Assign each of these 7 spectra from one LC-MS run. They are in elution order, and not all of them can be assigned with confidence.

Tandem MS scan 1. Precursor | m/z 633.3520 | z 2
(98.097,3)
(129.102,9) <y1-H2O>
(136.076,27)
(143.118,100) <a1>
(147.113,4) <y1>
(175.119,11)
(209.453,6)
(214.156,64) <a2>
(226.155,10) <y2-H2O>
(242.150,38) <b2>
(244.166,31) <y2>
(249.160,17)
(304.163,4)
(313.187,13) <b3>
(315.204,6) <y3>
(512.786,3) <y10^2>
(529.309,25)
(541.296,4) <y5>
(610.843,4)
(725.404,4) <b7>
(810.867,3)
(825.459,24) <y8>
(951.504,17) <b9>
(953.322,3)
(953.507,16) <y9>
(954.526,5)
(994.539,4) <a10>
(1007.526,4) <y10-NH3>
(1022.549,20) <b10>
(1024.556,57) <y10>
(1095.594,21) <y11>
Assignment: (cam)-LAAQGARPEAPK
Match probability: 80%

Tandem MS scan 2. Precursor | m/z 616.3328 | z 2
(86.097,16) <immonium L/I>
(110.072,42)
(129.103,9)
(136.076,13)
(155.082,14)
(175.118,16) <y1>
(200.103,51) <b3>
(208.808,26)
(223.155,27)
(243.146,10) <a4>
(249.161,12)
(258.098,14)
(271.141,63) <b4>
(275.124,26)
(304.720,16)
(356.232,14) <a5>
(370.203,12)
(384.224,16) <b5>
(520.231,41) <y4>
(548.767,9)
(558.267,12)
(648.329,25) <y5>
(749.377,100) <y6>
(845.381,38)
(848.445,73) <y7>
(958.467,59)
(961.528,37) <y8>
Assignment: GAAALVTKGC(cam)QR
Match probability: 99%
Calculated mass: 1230.6503 Da
Precursor error: +0.6 ppm
Intensity explained: 58%
Bonds covered: 7 of 11
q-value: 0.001

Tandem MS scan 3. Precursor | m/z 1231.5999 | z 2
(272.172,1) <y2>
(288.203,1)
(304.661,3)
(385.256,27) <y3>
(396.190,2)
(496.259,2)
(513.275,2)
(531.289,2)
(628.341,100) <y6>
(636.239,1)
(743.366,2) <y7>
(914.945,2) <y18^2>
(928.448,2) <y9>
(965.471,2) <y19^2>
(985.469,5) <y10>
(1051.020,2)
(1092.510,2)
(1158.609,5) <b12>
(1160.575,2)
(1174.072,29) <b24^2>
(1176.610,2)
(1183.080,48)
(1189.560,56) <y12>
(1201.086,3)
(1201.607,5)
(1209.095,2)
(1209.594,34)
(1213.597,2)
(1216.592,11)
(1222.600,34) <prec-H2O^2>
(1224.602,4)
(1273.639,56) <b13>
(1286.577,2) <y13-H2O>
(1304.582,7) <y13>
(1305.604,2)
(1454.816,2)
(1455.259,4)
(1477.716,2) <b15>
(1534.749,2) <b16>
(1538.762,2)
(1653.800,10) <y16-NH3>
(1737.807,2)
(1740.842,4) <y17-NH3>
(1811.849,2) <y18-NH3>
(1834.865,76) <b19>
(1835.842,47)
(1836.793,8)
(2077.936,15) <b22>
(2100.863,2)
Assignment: ATATSTTASPLRDGFGGQDGGELRP
Match probability: 90%
Calculated mass: 2461.1833 Da
Precursor error: +0.8 ppm
Intensity explained: 69%
Bonds covered: 11 of 24
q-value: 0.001

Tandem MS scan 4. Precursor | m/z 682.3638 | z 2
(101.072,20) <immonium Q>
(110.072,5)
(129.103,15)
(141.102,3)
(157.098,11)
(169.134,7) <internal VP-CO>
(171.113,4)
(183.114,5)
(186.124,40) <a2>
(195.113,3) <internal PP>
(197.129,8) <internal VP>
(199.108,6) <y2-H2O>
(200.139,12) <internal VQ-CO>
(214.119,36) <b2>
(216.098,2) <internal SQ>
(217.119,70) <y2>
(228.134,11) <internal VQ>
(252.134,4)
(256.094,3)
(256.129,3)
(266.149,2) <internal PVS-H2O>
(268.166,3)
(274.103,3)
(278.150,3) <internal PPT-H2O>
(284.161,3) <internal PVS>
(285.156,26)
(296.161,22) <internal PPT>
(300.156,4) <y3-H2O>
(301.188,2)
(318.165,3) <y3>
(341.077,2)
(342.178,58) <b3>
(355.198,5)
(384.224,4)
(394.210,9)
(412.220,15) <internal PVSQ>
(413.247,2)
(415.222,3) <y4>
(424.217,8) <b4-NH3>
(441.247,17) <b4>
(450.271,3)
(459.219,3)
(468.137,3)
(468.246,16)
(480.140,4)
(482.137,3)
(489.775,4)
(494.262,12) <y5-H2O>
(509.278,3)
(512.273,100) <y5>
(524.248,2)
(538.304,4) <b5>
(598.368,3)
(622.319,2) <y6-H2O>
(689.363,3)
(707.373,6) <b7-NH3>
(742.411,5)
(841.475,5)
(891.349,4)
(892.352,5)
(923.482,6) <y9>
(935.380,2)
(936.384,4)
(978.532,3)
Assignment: (cam)-GVQVPVSQPPTPT
Match probability: 75%

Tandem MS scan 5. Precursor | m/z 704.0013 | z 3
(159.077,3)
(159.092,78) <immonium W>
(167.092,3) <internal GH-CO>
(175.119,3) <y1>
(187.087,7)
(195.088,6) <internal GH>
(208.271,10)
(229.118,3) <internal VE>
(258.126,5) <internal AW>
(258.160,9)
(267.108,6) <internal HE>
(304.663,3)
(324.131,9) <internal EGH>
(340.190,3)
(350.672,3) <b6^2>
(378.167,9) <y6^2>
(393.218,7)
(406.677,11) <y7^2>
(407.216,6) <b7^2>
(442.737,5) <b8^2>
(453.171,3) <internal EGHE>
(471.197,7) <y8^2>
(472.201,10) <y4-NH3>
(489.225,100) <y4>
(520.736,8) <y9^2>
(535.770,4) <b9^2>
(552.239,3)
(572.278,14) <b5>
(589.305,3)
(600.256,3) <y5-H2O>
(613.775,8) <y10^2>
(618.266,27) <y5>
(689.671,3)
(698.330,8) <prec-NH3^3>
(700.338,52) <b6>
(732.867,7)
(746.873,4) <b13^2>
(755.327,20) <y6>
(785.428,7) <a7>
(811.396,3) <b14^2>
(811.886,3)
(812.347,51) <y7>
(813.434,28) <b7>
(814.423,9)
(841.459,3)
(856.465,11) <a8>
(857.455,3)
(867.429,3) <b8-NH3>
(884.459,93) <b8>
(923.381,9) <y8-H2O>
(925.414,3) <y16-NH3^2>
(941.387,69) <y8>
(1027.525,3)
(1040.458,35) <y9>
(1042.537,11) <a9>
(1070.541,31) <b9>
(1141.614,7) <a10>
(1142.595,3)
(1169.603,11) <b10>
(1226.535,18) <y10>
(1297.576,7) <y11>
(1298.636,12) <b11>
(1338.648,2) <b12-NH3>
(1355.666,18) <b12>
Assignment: (carb)-SIRGDQIAWVEGHEPGC(cam)R
Match probability: 70%

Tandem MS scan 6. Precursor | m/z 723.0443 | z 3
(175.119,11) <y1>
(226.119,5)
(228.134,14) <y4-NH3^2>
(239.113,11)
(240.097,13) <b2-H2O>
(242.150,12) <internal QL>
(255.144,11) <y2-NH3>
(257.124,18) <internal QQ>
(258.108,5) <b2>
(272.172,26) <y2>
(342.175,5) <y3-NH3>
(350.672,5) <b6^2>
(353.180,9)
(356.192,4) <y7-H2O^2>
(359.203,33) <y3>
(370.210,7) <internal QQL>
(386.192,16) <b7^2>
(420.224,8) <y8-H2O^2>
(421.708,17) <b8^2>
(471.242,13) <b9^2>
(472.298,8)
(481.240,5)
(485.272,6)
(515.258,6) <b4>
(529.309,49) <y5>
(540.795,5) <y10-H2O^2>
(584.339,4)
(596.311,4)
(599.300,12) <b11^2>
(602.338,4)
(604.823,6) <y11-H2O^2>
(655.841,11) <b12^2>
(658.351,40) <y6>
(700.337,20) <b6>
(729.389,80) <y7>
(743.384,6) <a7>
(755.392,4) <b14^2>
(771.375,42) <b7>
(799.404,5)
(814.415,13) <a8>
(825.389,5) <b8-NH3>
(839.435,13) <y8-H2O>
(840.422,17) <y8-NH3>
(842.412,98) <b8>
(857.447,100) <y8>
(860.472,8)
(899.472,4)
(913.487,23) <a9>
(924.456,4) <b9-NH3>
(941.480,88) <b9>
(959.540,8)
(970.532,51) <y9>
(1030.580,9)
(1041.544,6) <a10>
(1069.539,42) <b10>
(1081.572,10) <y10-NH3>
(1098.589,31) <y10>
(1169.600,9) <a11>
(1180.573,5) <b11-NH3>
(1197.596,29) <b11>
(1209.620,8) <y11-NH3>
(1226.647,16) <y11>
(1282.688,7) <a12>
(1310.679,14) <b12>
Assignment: (carb)-DVTRGQAAVQQLQAEGLSPR
Match probability: 75%

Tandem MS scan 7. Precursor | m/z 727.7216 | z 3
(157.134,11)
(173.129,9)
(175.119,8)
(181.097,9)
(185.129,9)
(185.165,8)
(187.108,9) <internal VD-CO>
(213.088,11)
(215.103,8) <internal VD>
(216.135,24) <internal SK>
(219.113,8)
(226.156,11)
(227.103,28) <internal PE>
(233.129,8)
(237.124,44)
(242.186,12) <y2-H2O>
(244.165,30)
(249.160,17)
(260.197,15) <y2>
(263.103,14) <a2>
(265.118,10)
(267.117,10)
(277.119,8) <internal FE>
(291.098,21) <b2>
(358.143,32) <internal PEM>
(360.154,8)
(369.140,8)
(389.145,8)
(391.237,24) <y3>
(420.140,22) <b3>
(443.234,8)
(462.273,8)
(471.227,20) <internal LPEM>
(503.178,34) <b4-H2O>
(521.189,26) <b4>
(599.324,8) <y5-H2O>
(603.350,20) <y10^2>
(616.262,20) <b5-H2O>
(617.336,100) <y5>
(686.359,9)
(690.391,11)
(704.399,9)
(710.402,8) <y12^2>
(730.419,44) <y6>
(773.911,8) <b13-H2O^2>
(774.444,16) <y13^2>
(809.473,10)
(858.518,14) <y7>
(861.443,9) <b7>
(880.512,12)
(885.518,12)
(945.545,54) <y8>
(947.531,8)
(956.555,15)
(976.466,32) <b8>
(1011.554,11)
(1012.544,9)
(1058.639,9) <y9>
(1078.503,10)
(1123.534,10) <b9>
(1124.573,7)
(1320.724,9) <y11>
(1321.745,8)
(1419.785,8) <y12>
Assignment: (fo)-DFETLKVDFLSKLPEMLK
Match probability: 85%
Calculated mass: 2180.1439 Da
Precursor error: -0.4 ppm
Intensity explained: 64%
Bonds covered: 14 of 17
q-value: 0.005

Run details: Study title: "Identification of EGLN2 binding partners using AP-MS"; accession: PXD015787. The sample comes from Homo sapiens. GST pull-down from cell lysates; proteins reduced, alkylated and trypsin-digested overnight; peptides desalted and analysed by nanoLC-MS/MS on Easy nLC 1000 coupled to Q Exactive HF. Sample conditions: material: cell lysate GST pull-down; extract: GST affinity purification, tryptic peptides. Cleavage enzyme: trypsin. Frag. method: HCD.